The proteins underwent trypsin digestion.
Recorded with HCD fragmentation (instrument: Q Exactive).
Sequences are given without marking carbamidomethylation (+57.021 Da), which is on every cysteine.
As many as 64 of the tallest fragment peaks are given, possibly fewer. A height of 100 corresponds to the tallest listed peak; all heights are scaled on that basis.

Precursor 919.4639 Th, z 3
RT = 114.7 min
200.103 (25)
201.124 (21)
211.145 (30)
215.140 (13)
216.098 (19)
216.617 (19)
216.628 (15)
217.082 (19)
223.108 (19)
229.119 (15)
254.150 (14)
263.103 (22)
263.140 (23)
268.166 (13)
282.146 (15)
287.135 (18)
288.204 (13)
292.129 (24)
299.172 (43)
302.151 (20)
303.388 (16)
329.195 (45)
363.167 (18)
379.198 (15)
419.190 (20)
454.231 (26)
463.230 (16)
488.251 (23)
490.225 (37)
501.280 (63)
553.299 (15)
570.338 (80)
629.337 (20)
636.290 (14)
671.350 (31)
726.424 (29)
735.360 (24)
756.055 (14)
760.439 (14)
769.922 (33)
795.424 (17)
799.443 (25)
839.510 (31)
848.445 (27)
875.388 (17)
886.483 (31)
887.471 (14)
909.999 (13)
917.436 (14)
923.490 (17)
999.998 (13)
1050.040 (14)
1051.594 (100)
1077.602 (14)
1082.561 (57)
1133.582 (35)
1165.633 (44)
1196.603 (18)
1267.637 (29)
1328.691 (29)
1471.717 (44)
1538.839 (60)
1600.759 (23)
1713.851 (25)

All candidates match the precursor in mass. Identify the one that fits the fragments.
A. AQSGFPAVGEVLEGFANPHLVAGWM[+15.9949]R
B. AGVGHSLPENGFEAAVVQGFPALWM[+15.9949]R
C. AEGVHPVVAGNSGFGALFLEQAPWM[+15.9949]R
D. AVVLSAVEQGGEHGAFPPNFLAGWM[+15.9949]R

Answer A: AQSGFPAVGEVLEGFANPHLVAGWM[+15.9949]R.

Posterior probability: 0.98
Peak assignments: y(5) at 636.290, y(6) at 735.360, y(7) at 848.445, y(9) at 1082.561, y(10) at 1196.603, y(11) at 1267.637, y(13) at 1471.717, y(14) at 1600.759, y(15) at 1713.851, y(18)^2 at 999.998, y(21)^2 at 1133.582, b(2) at 200.103, b(3) at 287.135, y(3)-H2O at 490.225, internal PAV at 268.166, internal SGF at 292.129, internal GFP at 302.151, internal PAVGE at 454.231, internal PAVGEV at 553.299